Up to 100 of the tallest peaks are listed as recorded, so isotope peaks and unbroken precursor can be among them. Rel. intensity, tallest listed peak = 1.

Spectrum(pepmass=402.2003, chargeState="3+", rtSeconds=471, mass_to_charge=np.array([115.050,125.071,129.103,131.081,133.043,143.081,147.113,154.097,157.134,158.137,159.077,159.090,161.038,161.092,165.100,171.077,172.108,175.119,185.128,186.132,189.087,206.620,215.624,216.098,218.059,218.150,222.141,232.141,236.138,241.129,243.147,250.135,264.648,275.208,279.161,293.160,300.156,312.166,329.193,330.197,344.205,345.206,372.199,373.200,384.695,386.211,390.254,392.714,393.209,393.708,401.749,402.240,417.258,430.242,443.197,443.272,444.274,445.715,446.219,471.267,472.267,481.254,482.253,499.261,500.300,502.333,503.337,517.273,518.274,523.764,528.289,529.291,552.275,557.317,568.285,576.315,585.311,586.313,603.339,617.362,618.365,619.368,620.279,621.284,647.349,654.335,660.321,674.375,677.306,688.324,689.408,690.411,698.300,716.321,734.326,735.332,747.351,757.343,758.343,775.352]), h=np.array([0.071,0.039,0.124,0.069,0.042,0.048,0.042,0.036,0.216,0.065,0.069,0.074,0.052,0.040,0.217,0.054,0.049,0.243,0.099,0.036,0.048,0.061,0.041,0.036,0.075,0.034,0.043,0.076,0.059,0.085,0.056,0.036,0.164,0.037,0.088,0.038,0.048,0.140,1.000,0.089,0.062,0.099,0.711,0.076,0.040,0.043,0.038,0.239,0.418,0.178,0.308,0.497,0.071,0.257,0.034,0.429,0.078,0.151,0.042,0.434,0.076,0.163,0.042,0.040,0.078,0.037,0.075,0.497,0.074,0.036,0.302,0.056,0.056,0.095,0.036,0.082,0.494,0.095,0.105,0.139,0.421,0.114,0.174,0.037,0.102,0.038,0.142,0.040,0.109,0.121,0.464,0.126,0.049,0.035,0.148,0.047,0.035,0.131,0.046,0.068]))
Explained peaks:
  175.12 y1 +R
  232.14 y2 +G
  329.19 y3 +P
  165.10 y3 2+
  430.24 y4 +T
  215.62 y4 2+
  517.27 y5 +S
  620.28 y6 +C
  677.31 y7 +G
  734.33 y8 +G
  445.72 y10 2+ +GV
  372.20 b4
  471.27 b5 +V
  236.14 b5 2+
  528.29 b6 +G
  264.65 b6 2+
  585.31 b7 +G
  293.16 b7 2+
  688.32 b8 +C
  775.35 b9 +S
  312.17 y3-NH3
  206.62 y4-H2O 2+
  499.26 y5-H2O
  250.14 y5-H2O 2+
  716.32 y8-H2O
  241.13 b2-NH3
  568.29 b7-NH3
  757.34 b9-H2O
  344.21 a4
  443.27 a5
  557.32 a7
  660.32 a8
  115.05 internal GG
  131.08 internal TG-CO
  133.04 internal GC-CO
  159.08 internal TG
  161.04 internal GC
  161.09 internal ST-CO
  171.08 internal ST-H2O
  189.09 internal ST
  216.10 internal TGG
  218.06 internal GGC
  330.20 y3 isotope
  373.20 b4 isotope
  444.27 a5 isotope
  446.22 y10 2+ isotope
  472.27 b5 isotope
  518.27 y5 isotope
  529.29 b6 isotope
  586.31 b7 isotope
  621.28 y6 isotope
  735.33 y8 isotope
  758.34 b9-H2O isotope
Candidates, best first:
1) RTGGVGGCSTPGR	very high, 99%
Modifications: none | Chemical formula: C46H81N19O17S | Intensity explained: 60% | Bonds covered: 10 of 12 | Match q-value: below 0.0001 | Protein's organism: Akkermansia muciniphila | Observed mass: 1203.579 Da | Residues whose order the peaks leave open: R1-G3

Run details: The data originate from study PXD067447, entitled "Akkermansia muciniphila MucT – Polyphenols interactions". This one is from Akkermansia muciniphila ATCC BAA-835. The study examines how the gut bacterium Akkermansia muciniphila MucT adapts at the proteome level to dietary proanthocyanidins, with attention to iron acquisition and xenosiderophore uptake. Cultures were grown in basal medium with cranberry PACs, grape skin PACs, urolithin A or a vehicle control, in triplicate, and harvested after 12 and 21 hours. The sample: strain: MucT (ATCC BAA-835); material: cells; medium: basal medium; treatment: vehicle control; time: 12 h. Cleaved with trypsin. Instrument = Orbitrap Exploris 480; fragmentation = HCD.